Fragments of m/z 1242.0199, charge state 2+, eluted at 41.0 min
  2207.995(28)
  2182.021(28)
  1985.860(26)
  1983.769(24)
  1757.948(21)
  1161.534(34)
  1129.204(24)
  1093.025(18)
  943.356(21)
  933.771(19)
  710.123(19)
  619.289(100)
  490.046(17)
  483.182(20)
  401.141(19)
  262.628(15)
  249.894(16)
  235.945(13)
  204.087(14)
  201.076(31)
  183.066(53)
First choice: QEQNPASDYC[Carbamidomethyl]EPSATWPC[Carbamidomethyl]ASGK (0.60)
Observed mass: 2482.025 Da
Matched peaks: y6 at 619.289, y11 at 1161.534, b4-17 at 483.182

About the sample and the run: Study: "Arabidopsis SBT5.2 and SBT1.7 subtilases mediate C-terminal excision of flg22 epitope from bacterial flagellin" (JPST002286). Experimental condition: organism: Arabidopsis thaliana; strain: Columbia; material: submerged culture medium; genotype: wild type; medium: B5 liquid medium with 1% sucrose; extract: Lys-C/trypsin digest. Proteolytic enzyme: trypsin. Fragmentation was carried out by HCD, with Q Exactive as the instrument.